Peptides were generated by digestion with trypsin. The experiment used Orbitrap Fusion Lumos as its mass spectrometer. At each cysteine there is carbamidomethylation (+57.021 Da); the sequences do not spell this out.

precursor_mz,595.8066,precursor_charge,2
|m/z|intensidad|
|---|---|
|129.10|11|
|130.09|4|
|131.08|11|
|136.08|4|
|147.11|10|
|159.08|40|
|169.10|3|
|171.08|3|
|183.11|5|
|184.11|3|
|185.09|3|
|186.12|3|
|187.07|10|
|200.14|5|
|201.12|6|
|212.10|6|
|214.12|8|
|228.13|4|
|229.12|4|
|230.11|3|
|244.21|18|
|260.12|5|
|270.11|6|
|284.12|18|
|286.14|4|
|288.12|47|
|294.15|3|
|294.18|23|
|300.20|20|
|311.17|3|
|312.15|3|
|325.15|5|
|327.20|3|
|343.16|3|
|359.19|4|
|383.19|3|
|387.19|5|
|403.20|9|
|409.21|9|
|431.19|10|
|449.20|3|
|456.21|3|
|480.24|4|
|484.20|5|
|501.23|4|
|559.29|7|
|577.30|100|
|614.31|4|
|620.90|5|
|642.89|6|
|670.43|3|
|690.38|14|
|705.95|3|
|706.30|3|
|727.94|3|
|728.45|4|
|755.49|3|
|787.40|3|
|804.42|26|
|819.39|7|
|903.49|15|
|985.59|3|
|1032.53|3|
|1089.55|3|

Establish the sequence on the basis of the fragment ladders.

The neutral mass is 1189.599 Da for the 2+ precursor at m/z 595.8066.

Here is the y series, read from the C-terminus and starting from water plus a proton (19.018):
y1 147.11: +128.09 = K
y2 294.18: +147.07 = F
y3 409.21: +115.03 = D
y4 480.24: +71.03 = A
y5 577.30: +97.06 = P
y6 690.38: +113.08 = L/I
y7 804.42: +114.04 = N
y8 903.49: +99.07 = V
y9 1032.53: +129.04 = E
y10 1089.55: +57.02 = G
How far from the last y ion to MH+? 101.06 = T

b ladder, read from the N-terminal end, beginning with a proton (1.007):
b2 159.08: +158.07 = maybe A + S, or G + T; order not shown
b3 288.12: +129.04 = E
b4 387.19: +99.07 = V
b5 501.23: +114.04 = N
b6 614.31: +113.08 = L/I

TGEVNIPADFK, calculated mass 1189.598 Da, is the peptide that was matched. Note that the steps do not separate L from I.

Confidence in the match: 0.99
Fragment matches: 129.10 is y1-H2O+; 130.09 is y1-NH3+; 131.08 is a2+; 147.11 is y1+; 159.08 is b2+; 169.10 is int. PA; 186.12 is int. VN-CO; 187.07 is int. GE; 200.14 is int. NI-CO; 201.12 is int. EV-CO; 214.12 is int. VN; 228.13 is int. NI; 229.12 is int. EV; 260.12 is a3+; 270.11 is b3-H2O+; 284.12 is int. PAD; 286.14 is int. GEV; 288.12 is b3+; 294.18 is y2+; 325.15 is int. EVN-H2O; 327.20 is int. VNI; 343.16 is int. EVN; 359.19 is a4+; 387.19 is b4+; 409.21 is y3+; 431.19 is int. PADF; 480.24 is y4+; 484.20 is b5-NH3+; 501.23 is b5+; 559.29 is y5-H2O+; 577.30 is y5+; 614.31 is b6+; 690.38 is y6+; 787.40 is y7-NH3+; 804.42 is y7+; 903.49 is y8+; 1032.53 is y9+; 1089.55 is y10+